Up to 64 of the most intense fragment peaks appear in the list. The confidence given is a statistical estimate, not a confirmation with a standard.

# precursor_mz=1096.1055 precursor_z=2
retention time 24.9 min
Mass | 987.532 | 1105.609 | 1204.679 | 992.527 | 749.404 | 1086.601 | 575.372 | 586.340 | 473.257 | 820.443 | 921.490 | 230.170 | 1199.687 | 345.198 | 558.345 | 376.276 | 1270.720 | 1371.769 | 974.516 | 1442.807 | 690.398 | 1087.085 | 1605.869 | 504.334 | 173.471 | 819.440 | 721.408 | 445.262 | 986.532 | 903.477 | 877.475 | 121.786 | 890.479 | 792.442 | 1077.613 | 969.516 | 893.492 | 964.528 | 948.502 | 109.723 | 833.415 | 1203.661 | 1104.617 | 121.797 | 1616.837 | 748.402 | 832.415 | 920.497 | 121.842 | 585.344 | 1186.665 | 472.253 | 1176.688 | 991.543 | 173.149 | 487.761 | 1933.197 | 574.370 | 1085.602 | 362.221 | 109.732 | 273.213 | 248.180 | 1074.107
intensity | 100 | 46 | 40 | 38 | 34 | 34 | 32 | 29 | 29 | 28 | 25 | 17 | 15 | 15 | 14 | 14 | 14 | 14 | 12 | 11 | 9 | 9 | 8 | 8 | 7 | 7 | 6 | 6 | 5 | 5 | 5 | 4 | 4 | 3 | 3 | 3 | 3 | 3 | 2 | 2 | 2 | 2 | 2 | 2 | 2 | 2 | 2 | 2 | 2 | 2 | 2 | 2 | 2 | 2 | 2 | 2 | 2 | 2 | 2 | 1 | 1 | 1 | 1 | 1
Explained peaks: y7 = 987.532, b8 = 1105.609, b9 = 1204.679, b7 = 992.527, b4 = 749.404, y8 = 1086.601, y3 = 575.372, b3 = 586.340, b2 = 473.257, b5 = 820.443, b6 = 921.490, intact tag = 230.170, y9 = 1199.687, b1 = 345.198, a3 = 558.345, y1 = 376.276, y10 = 1270.720, y11 = 1371.769, b7-H2O = 974.516, y12 = 1442.807, y4 = 690.398, y13 = 1605.869, y2 = 504.334, y5 = 819.440, a4 = 721.408, a2 = 445.262, b6-H2O = 903.477, y6 = 890.479, a5 = 792.442, a8 = 1077.613, y7-H2O = 969.516, a6 = 893.492, a7 = 964.528, b13 = 1616.837, b9-H2O = 1186.665, a9 = 1176.688
Peptide matches:
1. (tmt)-DQIYATAIVPAEDAQK(tmt) - 99%
Share of listed intensity explained: 90%
Cleavages seen: 15 of 15
Source protein: VWFA domain-containing protein (CHLRE_08g364300v5, A0A2K3DGS4)
Species: Chlamydomonas reinhardtii
Observed mass: 2190.196 Da
Order not shown by the fragments: none

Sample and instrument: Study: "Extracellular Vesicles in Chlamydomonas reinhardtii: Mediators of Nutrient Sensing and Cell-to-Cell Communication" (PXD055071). This sample is of Chlamydomonas reinhardtii origin. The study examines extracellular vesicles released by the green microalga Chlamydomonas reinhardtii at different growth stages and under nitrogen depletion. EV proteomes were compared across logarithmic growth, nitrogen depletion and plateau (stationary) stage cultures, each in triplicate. Conditions of this sample: material: extracellular vesicles from culture medium. Cleavage enzyme: trypsin. The peptide ions were fragmented by HCD; the mass spectrometer was Orbitrap Fusion.